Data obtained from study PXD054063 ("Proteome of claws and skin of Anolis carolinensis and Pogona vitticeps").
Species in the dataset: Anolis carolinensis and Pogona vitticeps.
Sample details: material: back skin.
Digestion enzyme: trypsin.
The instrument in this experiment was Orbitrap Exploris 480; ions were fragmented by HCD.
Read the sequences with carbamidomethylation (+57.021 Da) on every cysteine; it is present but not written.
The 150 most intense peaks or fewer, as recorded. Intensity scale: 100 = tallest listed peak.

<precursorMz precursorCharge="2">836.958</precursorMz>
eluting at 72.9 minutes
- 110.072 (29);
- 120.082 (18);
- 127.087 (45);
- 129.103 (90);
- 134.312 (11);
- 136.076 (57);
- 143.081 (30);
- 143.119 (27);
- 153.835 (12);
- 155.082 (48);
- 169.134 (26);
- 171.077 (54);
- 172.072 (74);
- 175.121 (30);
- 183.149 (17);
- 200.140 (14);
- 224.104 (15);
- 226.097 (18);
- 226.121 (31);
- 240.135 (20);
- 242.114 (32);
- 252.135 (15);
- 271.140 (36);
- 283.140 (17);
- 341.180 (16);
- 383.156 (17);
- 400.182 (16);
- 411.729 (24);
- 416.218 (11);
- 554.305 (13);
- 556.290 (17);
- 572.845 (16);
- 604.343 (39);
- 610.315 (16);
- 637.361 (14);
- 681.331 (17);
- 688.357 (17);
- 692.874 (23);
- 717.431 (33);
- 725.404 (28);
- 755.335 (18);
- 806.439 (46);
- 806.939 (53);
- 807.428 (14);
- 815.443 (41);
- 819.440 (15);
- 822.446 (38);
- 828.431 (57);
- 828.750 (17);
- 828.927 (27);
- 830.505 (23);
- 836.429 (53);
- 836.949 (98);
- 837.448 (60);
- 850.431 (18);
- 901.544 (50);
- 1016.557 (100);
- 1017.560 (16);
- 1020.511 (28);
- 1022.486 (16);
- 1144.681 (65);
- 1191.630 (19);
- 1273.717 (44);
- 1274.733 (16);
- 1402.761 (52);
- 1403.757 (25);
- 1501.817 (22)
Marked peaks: 1016.557 -> y9, 836.949 -> parent++, 172.072 -> b1, 1144.681 -> y10, 837.448 -> parent++ isotope, 828.431 -> parent-NH3++, 1402.761 -> y12, 901.544 -> y8, 1273.717 -> y11, 604.343 -> y5, 271.140 -> b2, 717.431 -> y6, 175.121 -> y1, 828.927 -> parent-NH3++ isotope, 1403.757 -> y12 isotope, 692.874 -> y12-H2O++, 830.505 -> y7, 1501.817 -> y13, 755.335 -> b6-NH3, 383.156 -> b3-NH3, 400.182 -> b3, 1017.560 -> y9 isotope, 572.845 -> y10++, 637.361 -> y11++
First choice: (+43.01)-QVEEKDALISQLTR (0.85)
Mods: carbamylation on the N-terminus
Chemical formula: C70H121N21O26
Theoretical neutral mass: 1671.8792 Da
Explained intensity: 45%
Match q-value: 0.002
Observed mass: 1671.901 Da
Stretches of unproven order: S10-T13